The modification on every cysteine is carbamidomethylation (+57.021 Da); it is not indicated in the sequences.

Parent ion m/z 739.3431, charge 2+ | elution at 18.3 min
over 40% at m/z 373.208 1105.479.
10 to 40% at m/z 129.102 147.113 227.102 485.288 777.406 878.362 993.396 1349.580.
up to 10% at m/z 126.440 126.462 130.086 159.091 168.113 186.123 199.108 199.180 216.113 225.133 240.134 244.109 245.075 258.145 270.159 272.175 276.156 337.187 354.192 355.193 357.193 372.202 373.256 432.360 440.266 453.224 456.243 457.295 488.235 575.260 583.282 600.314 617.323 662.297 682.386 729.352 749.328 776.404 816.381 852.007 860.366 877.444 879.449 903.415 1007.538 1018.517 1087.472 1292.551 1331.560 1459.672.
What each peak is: y1 = 147.11; y2 = 276.16; y3 = 373.21; y4 = 488.24; y5 = 575.26; y6 = 662.30; y7 = 749.33; y8 = 878.36; y9 = 993.40; y11 = 1292.55; y12 = 1349.58; b2 = 186.12; b3 = 372.20; b4 = 485.29; b5 = 600.31; b6 = 729.35; b7 = 816.38; b8 = 903.42; b10 = 1105.48; b12 = 1331.56; y1-H2O = 129.10; y1-NH3 = 130.09; y2-H2O = 258.15; y3-H2O = 355.19; y8-H2O = 860.37; b2-H2O = 168.11; b3-H2O = 354.19; b5-NH3 = 583.28; b10-H2O = 1087.47; internal PE-CO = 199.11; internal GW-CO = 216.11; internal PE = 227.10; internal GW = 244.11; internal DE = 245.08; internal GWI = 357.19; imm. W = 159.09
Candidate peptides:
1) KGWIDESSSDPEK (confident)
PTMs: none | Molecular formula: C63H96N16O25 | Monoisotopic mass: 1476.6733 Da | Precursor error: -1.1 ppm | Intensity explained: 86% | Backbone bonds with an ion: 12 of 12 | Measured neutral mass: 1476.672 Da | Order not shown by the fragments: none

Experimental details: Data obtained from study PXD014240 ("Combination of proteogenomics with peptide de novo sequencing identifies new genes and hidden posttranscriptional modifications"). Sample origin: Sordaria macrospora. The protease used was trypsin.